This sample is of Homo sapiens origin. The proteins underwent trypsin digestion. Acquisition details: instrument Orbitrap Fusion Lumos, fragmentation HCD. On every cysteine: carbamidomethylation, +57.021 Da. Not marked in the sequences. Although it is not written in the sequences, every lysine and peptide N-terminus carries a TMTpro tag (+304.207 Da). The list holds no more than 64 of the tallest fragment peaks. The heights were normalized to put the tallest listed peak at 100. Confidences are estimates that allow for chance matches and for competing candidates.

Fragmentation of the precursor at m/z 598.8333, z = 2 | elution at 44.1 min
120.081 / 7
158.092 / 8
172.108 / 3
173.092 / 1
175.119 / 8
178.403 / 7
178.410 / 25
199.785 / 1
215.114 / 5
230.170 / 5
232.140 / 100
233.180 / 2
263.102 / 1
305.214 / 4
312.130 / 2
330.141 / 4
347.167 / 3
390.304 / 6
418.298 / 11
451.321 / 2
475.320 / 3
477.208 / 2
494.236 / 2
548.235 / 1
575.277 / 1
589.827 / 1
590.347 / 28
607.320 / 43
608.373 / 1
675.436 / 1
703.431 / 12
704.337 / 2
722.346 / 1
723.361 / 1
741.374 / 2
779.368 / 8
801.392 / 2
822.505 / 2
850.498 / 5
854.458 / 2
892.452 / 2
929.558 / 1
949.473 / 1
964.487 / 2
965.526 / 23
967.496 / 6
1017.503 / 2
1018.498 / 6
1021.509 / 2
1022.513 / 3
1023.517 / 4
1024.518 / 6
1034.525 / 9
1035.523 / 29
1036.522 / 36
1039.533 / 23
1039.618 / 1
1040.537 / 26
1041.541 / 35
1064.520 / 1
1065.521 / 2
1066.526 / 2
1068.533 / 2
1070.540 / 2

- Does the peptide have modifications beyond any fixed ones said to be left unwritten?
  Yes. Modification entry: deamidation on N6.

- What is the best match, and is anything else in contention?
  IGDLFN[Deamidated]GR
Confidence: 99%

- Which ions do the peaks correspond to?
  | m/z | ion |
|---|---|
| 120.081 | immonium F |
| 158.092 | y1-NH3 |
| 175.119 | y1 |
| 215.114 | y2-NH3 |
| 232.140 | y2 |
| 263.102 | int FN[Deamidated] |
| 305.214 | cleaved tag |
| 330.141 | y3-NH3 |
| 347.167 | y3 |
| 390.304 | a1 |
| 418.298 | b1 |
| 475.320 | b2 |
| 477.208 | y4-NH3 |
| 494.236 | y4 |
| 589.827 | p-H2O++ |
| 590.347 | b3 |
| 607.320 | y5 |
| 675.436 | a4 |
| 703.431 | b4 |
| 704.337 | y6-H2O |
| 722.346 | y6 |
| 779.368 | y7 |
| 822.505 | a5 |
| 850.498 | b5 |
| 965.526 | b6 |

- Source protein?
  SRSF protein kinase 1 (SRPK1, Q96SB4), residues 72 to 79; number of other genes with the same peptide: 1.

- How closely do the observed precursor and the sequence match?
  The m/z should be 598.8334 in theory, so the error is -0.1 ppm.

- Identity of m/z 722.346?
  The ion at m/z 722.346 is y6, corresponding to the last 6 residues (DLFNGR), charge 1+.